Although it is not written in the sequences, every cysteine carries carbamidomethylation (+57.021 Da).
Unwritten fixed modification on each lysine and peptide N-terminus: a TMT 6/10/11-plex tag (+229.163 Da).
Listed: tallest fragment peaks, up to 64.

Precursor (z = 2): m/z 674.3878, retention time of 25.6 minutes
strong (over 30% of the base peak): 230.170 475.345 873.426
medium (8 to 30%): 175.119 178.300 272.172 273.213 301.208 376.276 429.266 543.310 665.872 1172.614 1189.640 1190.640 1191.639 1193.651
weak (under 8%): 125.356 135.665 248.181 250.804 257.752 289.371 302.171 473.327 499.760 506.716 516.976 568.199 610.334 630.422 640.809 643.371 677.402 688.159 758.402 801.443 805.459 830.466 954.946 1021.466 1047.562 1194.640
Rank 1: AQNQSDVK (prob. 0.99)
Modified residues: only the fixed ones; Calculated monoisotopic mass: 1346.7560 Da; Error: +3.8 ppm; Explained intensity: 56%; Bond coverage: 7 of 7; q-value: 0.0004; Neutral mass: 1346.761 Da; Cleavage: one end was not made by the enzyme; Residues the ladder does not order: none
Annotation: 376.276 y1+ +K, 475.345 y2+ +V, 677.402 y4+ +SD, 805.459 y5+ +Q, 1047.562 y7+ +QN, 301.208 b1+ +A, 429.266 b2+ +Q, 543.310 b3+ +N, 758.402 b5+ +QS, 873.426 b6+ +D, 273.213 a1+, 665.872 prec-NH3++, 230.170 tag ion

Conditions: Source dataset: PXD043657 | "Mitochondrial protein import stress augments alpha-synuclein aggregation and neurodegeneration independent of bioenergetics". Sampled organism(s): Mus musculus. The protease here was trypsin. Instrument for these spectra: Orbitrap Fusion Lumos.